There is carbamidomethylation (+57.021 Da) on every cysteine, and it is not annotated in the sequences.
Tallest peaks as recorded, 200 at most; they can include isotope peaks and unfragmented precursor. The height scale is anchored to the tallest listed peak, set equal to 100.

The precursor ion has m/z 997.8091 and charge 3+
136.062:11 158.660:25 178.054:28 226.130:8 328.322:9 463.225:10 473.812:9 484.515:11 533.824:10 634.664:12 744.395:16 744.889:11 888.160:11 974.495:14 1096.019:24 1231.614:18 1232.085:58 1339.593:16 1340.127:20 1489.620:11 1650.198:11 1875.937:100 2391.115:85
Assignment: LAESEASNDQAPVQMPRDYSEGASGLLR [0.60]
Peaks accounted for: y23++ 1231.614 | y17+ 1875.937 | y22+ 2391.115

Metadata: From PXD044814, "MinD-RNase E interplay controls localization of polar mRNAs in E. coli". The sample was obtained from Escherichia coli. Minicells purified and lysed; anti-GFP pull-down of MS2-GFP-bound mRNA-protein complexes; on-bead trypsin digestion, C18 stage tips; nano-UPLC (Easy-nLC1000) 240-min gradient on Q Exactive Plus, HCD; MaxQuant/Perseus analysis. Recorded for this sample: strain: chi1488 (minicell-producing); material: minicells (cell poles); extract: anti-GFP pull-down of MS2-GFP-bound RNA, on-bead tryptic digest. Digested with trypsin. Note that the instrument was Q Exactive Plus. Fragments with a clear isotope pattern were recalculated as singly charged ions.